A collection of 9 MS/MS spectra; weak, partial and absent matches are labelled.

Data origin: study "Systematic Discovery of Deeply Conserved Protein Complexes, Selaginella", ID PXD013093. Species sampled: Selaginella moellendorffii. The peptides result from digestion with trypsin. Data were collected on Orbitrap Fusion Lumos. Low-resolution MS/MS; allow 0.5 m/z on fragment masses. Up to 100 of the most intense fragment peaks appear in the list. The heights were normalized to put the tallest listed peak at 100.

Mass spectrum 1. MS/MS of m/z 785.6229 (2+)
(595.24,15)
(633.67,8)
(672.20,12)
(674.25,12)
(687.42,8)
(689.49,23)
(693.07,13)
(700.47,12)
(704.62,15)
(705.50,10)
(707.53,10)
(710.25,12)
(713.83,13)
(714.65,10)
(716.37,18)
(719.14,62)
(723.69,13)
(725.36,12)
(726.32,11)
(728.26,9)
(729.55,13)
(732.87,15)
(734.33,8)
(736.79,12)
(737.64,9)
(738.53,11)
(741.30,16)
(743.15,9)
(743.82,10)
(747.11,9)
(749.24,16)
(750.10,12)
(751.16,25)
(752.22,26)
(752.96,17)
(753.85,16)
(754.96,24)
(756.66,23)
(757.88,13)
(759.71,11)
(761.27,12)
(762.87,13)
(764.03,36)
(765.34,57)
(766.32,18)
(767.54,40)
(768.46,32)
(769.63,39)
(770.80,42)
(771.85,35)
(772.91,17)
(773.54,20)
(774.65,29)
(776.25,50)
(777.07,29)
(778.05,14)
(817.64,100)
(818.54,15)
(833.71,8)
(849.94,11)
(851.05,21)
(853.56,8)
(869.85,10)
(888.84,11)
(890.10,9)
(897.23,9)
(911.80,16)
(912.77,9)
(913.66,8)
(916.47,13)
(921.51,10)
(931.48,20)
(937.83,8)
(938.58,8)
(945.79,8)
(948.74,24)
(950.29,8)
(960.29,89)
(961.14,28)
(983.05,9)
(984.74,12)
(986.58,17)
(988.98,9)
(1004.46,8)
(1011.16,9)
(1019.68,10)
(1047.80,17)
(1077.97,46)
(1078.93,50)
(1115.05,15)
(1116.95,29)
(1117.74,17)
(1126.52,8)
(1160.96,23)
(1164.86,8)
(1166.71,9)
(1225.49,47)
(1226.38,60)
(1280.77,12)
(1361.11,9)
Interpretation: no reliable match

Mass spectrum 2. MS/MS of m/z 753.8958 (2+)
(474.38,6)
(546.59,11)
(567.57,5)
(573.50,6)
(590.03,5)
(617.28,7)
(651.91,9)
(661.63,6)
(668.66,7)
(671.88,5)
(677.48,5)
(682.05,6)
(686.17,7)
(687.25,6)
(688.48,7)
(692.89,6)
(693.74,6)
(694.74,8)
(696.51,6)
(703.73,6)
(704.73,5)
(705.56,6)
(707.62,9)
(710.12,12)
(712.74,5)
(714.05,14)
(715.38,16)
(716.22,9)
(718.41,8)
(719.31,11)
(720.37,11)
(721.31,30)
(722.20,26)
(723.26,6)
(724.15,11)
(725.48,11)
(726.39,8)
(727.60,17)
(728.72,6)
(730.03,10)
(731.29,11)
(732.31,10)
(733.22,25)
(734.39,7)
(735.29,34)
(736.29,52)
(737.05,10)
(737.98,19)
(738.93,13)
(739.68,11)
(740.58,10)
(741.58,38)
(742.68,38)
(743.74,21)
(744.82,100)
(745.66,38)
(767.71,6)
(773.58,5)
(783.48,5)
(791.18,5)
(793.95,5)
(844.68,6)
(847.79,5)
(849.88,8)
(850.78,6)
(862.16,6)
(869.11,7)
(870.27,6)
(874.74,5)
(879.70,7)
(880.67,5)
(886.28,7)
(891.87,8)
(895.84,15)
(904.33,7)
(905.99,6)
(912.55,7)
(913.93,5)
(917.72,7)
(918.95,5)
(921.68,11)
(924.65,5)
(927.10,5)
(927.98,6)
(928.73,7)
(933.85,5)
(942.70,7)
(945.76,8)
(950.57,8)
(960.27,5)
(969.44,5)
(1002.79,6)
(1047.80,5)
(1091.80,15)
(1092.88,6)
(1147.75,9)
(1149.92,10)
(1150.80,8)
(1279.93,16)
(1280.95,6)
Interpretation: none found

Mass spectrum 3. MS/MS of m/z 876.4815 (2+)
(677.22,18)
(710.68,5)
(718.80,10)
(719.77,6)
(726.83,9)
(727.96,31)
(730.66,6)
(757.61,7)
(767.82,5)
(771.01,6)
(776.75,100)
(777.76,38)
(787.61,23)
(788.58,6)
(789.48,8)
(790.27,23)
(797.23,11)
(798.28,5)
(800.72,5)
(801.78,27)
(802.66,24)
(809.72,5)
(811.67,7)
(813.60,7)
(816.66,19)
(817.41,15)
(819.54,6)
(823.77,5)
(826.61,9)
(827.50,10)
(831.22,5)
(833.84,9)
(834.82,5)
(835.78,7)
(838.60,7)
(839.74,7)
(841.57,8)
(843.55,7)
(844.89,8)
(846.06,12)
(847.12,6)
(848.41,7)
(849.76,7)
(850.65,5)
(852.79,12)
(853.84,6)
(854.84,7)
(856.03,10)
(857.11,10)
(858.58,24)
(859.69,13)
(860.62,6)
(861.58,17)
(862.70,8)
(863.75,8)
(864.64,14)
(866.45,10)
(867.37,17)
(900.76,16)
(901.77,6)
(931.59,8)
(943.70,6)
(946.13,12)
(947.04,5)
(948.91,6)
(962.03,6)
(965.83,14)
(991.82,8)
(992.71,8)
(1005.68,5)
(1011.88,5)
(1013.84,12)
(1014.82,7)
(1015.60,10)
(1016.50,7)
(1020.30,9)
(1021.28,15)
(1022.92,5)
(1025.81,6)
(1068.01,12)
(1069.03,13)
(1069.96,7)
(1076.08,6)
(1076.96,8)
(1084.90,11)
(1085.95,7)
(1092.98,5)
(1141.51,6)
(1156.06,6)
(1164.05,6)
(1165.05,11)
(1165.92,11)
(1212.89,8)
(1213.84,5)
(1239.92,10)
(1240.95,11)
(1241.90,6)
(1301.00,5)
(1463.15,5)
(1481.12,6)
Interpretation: LSPELQAIIGEESLPR
Confidence: favoured, 80%
Next best: none
Explained peaks: 727.96: y13^2+ | 730.66: y6 | 776.75: y14^2+ | 787.61: y7 | 788.58: y7 13C | 835.78: b8-NH3 | 852.79: b8 | 853.84: b8 13C | 900.76: y8 | 901.77: y8 13C | 965.83: b9 | 1013.84: y9 | 1014.82: y9 13C | 1022.92: b10 | 1084.90: y10 | 1085.95: y10 13C | 1212.89: y11 | 1213.84: y11 13C | 1481.12: b14

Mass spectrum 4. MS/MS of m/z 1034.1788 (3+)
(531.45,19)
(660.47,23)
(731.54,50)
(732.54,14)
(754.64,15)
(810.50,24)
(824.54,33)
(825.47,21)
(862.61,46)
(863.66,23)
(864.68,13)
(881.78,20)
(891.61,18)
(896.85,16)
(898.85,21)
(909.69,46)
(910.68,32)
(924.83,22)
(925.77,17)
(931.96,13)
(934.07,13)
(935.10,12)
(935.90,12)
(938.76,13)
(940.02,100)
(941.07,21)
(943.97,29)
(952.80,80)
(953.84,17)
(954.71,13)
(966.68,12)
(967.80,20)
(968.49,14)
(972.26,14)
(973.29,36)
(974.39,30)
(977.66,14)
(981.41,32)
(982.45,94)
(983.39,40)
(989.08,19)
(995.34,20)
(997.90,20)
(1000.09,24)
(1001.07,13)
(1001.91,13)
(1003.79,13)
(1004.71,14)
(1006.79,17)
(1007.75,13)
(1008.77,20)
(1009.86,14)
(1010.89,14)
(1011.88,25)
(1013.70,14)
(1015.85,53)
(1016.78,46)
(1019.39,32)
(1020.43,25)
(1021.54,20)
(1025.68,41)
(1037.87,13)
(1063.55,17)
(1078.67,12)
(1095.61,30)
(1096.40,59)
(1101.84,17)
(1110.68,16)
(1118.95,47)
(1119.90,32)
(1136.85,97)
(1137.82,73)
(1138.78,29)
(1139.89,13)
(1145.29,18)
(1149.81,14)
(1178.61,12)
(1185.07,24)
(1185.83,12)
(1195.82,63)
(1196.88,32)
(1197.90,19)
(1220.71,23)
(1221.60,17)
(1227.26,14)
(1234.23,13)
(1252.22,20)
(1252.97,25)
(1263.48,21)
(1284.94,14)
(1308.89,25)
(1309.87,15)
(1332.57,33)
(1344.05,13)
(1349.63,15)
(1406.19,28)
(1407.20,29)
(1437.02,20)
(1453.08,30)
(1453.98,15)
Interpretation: unknown

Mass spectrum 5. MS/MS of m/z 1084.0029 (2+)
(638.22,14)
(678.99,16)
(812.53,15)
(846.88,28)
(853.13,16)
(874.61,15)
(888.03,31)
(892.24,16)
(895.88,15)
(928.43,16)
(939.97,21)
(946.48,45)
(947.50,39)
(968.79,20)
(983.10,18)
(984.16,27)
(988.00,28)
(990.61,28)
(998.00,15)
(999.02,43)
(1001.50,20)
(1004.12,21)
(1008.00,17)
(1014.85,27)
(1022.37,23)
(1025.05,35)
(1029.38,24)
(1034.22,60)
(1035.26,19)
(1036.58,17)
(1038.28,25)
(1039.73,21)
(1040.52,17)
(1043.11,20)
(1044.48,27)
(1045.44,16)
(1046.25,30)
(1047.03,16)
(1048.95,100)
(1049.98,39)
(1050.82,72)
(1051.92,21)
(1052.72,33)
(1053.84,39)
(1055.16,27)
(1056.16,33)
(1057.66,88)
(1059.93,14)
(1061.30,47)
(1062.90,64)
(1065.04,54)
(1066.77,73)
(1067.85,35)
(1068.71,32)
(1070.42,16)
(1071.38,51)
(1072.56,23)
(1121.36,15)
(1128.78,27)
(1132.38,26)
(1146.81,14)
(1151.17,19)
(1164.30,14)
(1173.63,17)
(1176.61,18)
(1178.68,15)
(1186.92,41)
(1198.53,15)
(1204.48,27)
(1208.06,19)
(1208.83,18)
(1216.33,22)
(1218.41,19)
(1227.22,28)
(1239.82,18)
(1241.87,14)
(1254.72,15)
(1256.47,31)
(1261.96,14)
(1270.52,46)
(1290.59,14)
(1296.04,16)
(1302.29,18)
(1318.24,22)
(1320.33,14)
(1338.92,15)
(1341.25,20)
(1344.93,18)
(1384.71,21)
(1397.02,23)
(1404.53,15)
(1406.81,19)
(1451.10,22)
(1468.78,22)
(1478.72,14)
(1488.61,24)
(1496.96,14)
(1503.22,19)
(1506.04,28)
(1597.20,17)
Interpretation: unassigned

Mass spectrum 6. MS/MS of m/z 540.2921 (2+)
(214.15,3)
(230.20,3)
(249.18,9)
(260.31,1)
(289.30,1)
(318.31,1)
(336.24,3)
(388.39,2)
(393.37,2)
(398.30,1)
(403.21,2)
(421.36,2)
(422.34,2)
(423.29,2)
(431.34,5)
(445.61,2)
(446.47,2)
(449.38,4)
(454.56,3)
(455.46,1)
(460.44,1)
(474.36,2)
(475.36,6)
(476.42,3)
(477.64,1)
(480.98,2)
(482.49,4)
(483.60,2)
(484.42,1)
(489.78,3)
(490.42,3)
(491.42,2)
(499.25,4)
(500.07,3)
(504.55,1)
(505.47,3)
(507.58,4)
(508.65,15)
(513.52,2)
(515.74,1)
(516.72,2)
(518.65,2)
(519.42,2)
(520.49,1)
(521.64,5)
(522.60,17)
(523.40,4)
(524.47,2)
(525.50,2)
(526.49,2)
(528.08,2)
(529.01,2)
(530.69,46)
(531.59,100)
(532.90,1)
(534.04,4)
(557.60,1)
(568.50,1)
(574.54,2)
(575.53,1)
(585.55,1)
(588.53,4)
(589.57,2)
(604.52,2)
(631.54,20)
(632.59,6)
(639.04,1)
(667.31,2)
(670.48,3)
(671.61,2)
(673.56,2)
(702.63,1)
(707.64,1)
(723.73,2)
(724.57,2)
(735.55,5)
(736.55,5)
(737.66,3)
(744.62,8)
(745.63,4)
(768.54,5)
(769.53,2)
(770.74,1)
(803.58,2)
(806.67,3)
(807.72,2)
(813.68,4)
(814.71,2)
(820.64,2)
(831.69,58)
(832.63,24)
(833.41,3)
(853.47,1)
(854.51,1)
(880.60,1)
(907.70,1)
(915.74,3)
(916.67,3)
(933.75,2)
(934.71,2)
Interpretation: TM(ox)SLGNTVLK
Confidence: probable, 85%
Next best: none
Explained peaks: 249.18: b2 | 336.24: b3 | 431.34: b4-H2O | 449.38: b4 | 531.59: prec-H2O^2+ | 574.54: y5 | 631.54: y6 | 632.59: y6 13C | 744.62: y7 | 745.63: y7 13C | 803.58: b8-NH3 | 813.68: y8-H2O | 814.71: y8-H2O 13C | 831.69: y8 | 832.63: y8 13C | 933.75: b9 | 934.71: b9 13C

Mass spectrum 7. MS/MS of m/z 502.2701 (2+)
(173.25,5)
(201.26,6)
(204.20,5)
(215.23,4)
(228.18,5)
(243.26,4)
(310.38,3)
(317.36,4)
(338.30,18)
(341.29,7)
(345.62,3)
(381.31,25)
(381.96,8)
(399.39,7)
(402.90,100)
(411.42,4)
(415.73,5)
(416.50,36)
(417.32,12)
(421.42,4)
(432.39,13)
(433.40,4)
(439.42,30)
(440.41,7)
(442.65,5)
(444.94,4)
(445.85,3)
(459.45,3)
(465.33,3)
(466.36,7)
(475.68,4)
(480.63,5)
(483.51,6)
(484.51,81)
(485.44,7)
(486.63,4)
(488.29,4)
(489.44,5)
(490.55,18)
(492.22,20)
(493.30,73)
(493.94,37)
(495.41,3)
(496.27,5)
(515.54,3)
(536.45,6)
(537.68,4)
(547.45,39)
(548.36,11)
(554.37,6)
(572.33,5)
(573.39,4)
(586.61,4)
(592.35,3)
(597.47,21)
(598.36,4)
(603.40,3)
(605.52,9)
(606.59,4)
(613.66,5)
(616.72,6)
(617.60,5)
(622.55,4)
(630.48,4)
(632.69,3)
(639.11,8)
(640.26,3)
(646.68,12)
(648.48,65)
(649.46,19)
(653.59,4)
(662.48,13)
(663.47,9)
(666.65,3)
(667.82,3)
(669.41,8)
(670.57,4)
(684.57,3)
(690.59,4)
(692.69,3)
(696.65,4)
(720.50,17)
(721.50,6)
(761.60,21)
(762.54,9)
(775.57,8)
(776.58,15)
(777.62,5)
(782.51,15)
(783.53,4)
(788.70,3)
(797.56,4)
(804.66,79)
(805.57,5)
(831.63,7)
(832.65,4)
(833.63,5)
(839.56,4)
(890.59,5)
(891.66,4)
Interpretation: ELLTDDLGK
Confidence: probable, 90%
Next best: none
Explained peaks: 204.20: y2 | 215.23: a2 | 243.26: b2 | 317.36: y3 | 338.30: b3-H2O | 381.31: y7^2+ | 432.39: y4 | 433.40: y4 13C | 439.42: b4-H2O | 440.41: b4-H2O 13C | 493.30: prec-H2O^2+ | 547.45: y5 | 548.36: y5 13C | 554.37: b5-H2O | 630.48: y6-H2O | 648.48: y6 | 649.46: y6 13C | 669.41: b6-H2O | 670.57: b6-H2O 13C | 761.60: y7 | 762.54: y7 13C | 782.51: b7-H2O | 783.53: b7-H2O 13C | 839.56: b8-H2O

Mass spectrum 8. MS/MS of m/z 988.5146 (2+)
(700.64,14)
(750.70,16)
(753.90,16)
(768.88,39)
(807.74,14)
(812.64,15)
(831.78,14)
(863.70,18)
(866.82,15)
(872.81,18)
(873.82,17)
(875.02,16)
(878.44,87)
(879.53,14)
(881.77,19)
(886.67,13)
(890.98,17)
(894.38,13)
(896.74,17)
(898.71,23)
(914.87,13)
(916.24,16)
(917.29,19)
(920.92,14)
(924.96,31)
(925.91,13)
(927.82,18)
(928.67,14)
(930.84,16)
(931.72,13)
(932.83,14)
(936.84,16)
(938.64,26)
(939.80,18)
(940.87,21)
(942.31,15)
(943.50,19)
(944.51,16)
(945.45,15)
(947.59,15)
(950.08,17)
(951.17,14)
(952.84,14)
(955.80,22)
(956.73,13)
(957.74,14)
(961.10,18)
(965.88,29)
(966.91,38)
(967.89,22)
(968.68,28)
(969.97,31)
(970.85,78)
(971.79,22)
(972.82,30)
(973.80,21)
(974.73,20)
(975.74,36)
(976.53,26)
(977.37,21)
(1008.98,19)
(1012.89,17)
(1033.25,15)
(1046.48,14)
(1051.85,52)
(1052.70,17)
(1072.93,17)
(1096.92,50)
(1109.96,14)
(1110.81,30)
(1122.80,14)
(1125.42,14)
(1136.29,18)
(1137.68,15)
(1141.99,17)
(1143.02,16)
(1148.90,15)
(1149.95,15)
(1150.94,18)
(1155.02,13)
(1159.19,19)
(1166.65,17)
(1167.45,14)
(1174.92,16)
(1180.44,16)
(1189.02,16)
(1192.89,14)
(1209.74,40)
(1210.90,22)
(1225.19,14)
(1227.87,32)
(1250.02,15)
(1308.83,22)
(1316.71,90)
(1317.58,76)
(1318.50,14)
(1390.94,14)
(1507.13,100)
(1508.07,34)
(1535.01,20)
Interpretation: unidentified

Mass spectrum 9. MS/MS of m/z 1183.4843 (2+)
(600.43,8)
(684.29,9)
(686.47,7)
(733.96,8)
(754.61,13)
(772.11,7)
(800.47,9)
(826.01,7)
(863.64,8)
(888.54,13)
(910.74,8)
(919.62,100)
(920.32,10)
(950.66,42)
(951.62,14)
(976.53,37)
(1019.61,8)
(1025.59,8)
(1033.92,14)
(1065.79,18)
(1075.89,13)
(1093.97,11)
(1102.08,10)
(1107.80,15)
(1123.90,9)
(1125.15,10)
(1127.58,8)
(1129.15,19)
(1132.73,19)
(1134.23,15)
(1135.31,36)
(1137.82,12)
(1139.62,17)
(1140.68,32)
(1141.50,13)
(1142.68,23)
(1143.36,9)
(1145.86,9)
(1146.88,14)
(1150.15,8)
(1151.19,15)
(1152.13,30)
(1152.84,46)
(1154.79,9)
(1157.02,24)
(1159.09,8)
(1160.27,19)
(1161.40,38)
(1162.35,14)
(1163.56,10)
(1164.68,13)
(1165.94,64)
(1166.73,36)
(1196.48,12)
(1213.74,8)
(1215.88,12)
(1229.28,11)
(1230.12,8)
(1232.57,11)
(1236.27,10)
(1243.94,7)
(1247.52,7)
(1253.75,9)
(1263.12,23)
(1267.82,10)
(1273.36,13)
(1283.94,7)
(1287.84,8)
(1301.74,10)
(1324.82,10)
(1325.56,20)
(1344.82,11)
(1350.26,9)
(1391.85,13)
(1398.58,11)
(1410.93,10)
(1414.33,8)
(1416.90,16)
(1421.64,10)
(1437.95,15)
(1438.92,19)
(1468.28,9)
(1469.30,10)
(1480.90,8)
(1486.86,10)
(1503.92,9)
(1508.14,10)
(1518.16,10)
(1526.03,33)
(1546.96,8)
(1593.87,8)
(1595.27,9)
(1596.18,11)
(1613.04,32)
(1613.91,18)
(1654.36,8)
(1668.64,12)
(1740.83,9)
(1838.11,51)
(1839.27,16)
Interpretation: unidentified